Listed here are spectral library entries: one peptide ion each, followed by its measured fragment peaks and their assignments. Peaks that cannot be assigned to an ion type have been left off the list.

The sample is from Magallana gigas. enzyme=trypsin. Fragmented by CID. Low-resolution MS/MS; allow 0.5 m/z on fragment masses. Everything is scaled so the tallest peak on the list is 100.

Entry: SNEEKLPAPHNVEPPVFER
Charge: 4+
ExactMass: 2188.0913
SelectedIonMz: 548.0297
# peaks
373.0 73 [y6++] | 451.3 24 [y3] | 452.3 7 [y3 isotope] | 482.8 20 [b13+++] | 497.1 11 [y13+++] | 515.1 34 [b14+++] |
580.6 11 [b16+++] | 647.4 11 [y5] | 701.2 11 [b6] | 723.6 100 [b13++] | 772.1 44 [b14++]
Est. probability: 0.90